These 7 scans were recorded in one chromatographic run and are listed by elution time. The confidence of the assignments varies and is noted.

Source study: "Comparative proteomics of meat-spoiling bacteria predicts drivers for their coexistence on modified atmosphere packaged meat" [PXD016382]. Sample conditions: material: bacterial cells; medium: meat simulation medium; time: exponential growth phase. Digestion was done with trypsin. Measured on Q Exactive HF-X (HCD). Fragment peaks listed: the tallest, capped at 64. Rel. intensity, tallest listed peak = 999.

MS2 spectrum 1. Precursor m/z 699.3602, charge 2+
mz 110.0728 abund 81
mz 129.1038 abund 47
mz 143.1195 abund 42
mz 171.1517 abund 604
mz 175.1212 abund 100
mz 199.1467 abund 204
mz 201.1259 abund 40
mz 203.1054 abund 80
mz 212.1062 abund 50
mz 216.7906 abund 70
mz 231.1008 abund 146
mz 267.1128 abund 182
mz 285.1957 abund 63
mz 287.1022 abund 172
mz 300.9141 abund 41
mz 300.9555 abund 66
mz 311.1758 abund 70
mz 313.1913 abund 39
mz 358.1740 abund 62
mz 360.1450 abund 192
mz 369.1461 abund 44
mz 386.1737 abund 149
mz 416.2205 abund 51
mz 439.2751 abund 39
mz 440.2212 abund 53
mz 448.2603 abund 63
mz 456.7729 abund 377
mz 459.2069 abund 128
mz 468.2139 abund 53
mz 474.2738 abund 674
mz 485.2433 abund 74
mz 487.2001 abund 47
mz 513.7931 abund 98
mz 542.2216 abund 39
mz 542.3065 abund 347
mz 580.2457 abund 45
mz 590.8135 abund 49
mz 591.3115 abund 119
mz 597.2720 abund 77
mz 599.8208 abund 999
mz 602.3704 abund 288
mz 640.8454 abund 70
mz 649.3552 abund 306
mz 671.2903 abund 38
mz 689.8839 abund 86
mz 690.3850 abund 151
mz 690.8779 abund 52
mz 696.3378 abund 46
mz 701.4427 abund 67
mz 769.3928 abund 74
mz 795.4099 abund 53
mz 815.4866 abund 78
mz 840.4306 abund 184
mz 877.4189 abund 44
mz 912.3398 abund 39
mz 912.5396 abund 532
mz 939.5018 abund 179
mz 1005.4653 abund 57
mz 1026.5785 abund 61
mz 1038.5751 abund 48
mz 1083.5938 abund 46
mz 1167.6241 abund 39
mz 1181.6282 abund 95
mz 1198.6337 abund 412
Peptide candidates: {"TEEVVAEH[+15.9949]PDKK": "less likely, 20%", "TEEVVAEHP[+15.9949]DKK": "less likely, 20%", "something else": "about even, 60%"}
What each peak is (top candidate):
imm. H: 110.0728
y1-H2O: 129.1038
a2: 203.1054
b2: 231.1008
b3: 360.1450
y6: 769.3928
y7: 840.4306
y8: 939.5018
y9: 1038.5751
y10: 1167.6241

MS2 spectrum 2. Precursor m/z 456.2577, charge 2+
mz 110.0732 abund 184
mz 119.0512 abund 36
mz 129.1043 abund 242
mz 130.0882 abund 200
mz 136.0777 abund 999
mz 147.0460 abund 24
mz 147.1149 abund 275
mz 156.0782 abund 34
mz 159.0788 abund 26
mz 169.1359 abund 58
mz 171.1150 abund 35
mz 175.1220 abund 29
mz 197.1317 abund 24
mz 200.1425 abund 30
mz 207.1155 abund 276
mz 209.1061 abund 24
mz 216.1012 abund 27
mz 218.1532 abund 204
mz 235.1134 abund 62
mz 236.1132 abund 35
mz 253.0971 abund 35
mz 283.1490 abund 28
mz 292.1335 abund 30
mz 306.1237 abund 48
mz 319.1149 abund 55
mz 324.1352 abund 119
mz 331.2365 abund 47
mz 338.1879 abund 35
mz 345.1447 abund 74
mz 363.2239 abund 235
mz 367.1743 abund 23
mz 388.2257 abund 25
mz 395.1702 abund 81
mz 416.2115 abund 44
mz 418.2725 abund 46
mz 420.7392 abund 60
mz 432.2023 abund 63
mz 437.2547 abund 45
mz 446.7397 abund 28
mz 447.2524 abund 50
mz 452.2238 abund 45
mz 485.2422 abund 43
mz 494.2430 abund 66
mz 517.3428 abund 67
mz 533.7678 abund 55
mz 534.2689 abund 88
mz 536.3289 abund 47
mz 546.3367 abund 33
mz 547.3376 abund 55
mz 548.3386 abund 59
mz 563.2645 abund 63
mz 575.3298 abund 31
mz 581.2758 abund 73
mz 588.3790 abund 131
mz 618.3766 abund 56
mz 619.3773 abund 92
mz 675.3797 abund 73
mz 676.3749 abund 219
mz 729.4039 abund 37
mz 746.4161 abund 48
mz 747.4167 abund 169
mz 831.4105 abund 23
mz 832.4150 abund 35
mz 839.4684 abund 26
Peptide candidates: {"ADHAVSIAK": "almost certain, 99%"}
Monoisotopic mass: 910.4872 Da | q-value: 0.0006 | Termini: one end was not made by the enzyme | Order not shown by the fragments: none
What each peak is:
imm. H: 110.0732
y1-H2O: 129.1043
y1-NH3: 130.0882
y1: 147.1149
a2: 159.0788
y2-H2O: 200.1425
y2: 218.1532
b3-H2O: 306.1237
b3: 324.1352
y3: 331.2365
y7++: 363.2239
b4: 395.1702
y4: 418.2725
y8++: 420.7392
prec-H2O++: 447.2524
b5: 494.2430
y5: 517.3428
b6-H2O: 563.2645
b6: 581.2758
y6: 588.3790

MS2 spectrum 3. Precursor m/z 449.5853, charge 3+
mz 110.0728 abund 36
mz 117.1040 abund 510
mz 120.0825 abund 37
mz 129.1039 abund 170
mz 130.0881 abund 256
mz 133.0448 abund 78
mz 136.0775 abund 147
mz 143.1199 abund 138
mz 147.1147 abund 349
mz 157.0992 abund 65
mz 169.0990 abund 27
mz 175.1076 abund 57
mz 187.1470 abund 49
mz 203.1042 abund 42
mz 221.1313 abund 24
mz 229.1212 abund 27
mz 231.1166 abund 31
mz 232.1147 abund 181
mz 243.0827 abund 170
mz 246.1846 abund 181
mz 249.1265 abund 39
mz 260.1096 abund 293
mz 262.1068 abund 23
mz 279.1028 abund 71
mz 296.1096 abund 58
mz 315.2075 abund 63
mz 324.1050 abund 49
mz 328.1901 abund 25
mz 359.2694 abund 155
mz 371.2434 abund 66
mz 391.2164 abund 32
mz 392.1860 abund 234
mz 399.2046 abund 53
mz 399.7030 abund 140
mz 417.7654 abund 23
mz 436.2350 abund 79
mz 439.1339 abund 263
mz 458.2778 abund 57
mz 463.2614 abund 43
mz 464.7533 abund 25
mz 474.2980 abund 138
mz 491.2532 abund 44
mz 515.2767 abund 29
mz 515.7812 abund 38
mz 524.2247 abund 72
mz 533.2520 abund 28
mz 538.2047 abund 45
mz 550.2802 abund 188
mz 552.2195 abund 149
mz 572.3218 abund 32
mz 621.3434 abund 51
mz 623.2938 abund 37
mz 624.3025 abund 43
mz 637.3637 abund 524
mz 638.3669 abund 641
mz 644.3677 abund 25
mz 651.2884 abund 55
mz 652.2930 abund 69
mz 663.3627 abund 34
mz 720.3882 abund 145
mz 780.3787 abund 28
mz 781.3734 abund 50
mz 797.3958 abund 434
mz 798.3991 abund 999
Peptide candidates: {"TTITFHESIPAK picked at isotope +2": "highly likely, 90%"}
Monoisotopic mass: 1343.7085 Da | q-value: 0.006 | Source protein: Class I SAM-dependent methyltransferase (CKN69_03590, A0A2R7ZTL5) | Species: Carnobacterium divergens | Order not shown by the fragments: E7-I9, P10-A11
What each peak is:
imm. H: 110.0728
imm. F: 120.0825
y1-H2O: 129.1039
y1-NH3: 130.0881
y1: 147.1147
a2: 175.1076
b2: 203.1042
y3: 315.2075
y7++: 391.2164
y8++: 464.7533
y9++: 515.2767
y9++ iso1: 515.7812
y6: 644.3677

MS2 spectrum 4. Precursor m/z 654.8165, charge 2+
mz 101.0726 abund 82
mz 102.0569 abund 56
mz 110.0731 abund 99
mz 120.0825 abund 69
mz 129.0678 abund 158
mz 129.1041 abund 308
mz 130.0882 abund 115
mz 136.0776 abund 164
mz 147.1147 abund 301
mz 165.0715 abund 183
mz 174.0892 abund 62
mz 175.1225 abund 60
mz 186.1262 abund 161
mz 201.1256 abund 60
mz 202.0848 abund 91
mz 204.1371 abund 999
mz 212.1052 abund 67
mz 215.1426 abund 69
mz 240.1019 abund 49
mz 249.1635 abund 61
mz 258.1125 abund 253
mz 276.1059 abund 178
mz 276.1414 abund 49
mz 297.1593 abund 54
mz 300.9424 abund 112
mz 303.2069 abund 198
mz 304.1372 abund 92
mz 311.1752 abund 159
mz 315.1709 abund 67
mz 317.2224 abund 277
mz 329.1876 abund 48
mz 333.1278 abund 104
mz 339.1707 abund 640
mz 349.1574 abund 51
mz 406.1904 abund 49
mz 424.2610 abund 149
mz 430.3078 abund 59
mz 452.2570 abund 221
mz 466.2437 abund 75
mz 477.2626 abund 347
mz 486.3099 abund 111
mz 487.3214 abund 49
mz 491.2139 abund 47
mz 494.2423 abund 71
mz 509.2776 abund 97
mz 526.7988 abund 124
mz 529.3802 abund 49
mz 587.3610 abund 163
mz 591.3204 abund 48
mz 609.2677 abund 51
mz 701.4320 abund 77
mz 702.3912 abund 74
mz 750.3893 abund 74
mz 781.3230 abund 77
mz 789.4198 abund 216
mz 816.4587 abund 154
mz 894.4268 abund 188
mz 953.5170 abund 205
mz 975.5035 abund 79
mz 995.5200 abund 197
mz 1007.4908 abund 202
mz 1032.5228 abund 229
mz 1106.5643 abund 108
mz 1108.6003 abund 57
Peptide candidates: {"M[+15.9949]QGWSDTPLTR picked at isotope +1": "highly likely, 90%"}
Monoisotopic mass: 1306.5976 Da | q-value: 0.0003 | Order not shown by the fragments: M1-Q2, P8-T10
What each peak is:
imm. Q: 101.0726
y1: 175.1225
b2-CH4SO: 212.1052
b2: 276.1059
b3: 333.1278
y4: 486.3099
y5: 587.3610
y6: 702.3912
y7: 789.4198
y8: 975.5035
y9: 1032.5228

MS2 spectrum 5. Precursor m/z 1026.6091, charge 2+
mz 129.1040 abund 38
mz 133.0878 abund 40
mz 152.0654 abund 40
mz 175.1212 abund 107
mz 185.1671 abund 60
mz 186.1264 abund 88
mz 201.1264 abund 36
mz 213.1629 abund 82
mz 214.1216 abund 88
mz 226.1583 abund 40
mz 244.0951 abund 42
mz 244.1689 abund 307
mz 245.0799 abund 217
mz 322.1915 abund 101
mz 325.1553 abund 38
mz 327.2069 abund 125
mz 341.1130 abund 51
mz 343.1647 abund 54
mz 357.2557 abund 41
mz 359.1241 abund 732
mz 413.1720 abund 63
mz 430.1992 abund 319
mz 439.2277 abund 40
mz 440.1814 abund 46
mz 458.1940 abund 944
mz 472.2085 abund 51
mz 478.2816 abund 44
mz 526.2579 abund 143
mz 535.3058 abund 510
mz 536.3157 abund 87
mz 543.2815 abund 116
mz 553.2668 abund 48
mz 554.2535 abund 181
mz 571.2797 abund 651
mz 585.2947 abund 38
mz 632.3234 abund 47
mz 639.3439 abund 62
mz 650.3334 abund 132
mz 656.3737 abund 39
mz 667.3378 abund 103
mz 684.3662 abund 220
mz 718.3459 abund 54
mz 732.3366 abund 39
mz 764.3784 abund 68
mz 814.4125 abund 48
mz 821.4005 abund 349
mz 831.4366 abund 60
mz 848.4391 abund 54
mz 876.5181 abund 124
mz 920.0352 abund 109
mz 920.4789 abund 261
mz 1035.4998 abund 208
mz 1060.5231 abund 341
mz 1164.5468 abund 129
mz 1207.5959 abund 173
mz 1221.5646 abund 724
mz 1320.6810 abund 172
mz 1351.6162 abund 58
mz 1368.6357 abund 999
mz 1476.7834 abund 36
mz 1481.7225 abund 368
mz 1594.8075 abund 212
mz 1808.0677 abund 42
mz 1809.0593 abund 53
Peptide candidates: none found

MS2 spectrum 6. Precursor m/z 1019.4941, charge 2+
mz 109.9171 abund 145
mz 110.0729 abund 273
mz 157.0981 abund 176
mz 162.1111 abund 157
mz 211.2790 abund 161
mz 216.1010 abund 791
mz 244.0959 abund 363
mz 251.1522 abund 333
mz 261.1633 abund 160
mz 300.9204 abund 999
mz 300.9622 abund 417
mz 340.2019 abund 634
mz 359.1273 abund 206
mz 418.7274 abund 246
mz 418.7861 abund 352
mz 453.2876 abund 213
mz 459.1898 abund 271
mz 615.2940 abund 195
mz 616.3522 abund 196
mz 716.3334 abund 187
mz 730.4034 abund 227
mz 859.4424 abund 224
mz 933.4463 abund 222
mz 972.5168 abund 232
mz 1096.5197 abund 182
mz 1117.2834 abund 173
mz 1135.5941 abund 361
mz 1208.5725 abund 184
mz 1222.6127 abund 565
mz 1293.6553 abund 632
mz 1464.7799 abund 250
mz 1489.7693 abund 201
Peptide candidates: {"TNNEDGLASYLENYLHLA picked at isotope +1": "almost certain, 98%"}
Monoisotopic mass: 2035.9487 Da | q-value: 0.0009 | Order not shown by the fragments: T1-N2, N3-E4, D5-L7, H16-A18
What each peak is:
imm. H: 110.0729
b2: 216.1010
int NE: 244.0959
int LH: 251.1522
y3: 340.2019
y4: 453.2876
b4: 459.1898
y5: 616.3522
y6: 730.4034
y7: 859.4424
y8: 972.5168
y9: 1135.5941
y10: 1222.6127
y11: 1293.6553

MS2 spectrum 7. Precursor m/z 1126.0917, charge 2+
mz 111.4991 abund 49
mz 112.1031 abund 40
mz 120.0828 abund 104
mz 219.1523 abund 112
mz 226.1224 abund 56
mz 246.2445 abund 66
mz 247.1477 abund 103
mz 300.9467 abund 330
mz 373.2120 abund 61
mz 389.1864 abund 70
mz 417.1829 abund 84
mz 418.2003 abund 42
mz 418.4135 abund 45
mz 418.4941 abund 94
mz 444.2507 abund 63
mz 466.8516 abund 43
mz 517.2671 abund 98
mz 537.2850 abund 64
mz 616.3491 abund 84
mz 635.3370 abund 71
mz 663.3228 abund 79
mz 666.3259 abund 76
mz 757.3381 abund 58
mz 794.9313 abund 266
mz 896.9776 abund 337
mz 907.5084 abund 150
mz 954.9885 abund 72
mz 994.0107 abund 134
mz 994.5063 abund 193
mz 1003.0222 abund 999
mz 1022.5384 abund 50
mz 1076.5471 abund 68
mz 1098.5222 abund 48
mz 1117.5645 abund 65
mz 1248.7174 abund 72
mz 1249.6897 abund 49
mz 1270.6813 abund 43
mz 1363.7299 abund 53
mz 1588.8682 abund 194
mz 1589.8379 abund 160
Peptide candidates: {"VFPN[+0.9840]GFPQDLLDKIEAFSGR": "almost certain, 98%"}
Monoisotopic mass: 2250.1321 Da | Source protein: Phosphopentomutase (deoB, A0A4R9CID2) | Species: Carnobacterium divergens | Order not shown by the fragments: P3-N4, G5-F6, P7-Q8, K13-I14, A16-R20
What each peak is:
imm. F: 120.0828
a2: 219.1523
int PQ: 226.1224
b2: 247.1477
int FPN[+0.9840]G: 417.1829
y5: 537.2850
y11-NH3++: 616.3491
b6: 663.3228
y6: 666.3259
y14++: 794.9313
y16++: 896.9776
y8: 907.5084
y18-H2O++: 994.0107
y18-NH3++: 994.5063
y18++: 1003.0222
y9: 1022.5384
y19++: 1076.5471
b10-H2O: 1098.5222
prec-NH3++: 1117.5645
y11: 1248.7174
y12: 1363.7299
y14: 1588.8682